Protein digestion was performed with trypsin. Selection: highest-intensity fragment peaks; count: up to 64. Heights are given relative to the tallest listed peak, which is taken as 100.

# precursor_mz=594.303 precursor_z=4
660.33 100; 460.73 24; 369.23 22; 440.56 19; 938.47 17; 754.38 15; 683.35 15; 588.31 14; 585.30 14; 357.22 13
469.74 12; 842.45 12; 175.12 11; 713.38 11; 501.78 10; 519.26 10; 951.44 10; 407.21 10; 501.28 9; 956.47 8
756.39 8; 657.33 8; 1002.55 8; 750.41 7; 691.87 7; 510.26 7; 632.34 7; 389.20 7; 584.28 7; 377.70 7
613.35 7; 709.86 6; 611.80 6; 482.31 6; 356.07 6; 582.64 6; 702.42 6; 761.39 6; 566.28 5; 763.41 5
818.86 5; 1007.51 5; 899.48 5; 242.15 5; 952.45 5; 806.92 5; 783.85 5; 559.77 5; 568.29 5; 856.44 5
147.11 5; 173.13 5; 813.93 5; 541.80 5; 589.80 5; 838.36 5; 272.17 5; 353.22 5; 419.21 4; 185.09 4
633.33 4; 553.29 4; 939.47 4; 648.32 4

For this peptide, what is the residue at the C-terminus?
R = arginine.

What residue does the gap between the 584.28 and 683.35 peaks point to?
Delta = 99.07; match: valine (V) (residue mass 99.07).

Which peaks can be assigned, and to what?
y1 at 175.12, int(PS) at 185.09, y2 at 272.17, y3 at 369.23, b7++ at 377.70, b8-H2O++ at 419.21, y12+++ at 440.56, b9-H2O++ at 469.74, y4 at 482.31, y10-NH3++ at 559.77, y10++ at 568.29, b5 at 584.28, precursor-H2O++++ at 589.80, y11++ at 611.80, y5 at 613.35, y12++ at 660.33, b6 at 683.35, y13++ at 709.86, y6 at 750.41, b7 at 754.38, b9-H2O at 938.47, y18++ at 939.47, b9 at 956.47, y9 at 1007.51

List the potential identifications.
NREPSVATTVPSQDAAHMLPPR
Match confidence: 0.99
Lower-ranked matches: none in contention

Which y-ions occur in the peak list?
y1, y2, y3, y4, y5, y6, y9, y10, y11, y12, y13 and y18.

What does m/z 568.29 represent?
m/z 568.29 = y10++; the last 10 residues (QDAAHMLPPR), charge 2+.

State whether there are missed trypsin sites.
Uncut after R2; total 1.

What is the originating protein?
Protein kinase domain-containing protein (At1g16270, A0A5S9UQU0), residues 505 to 526 (shared; other genes: 3).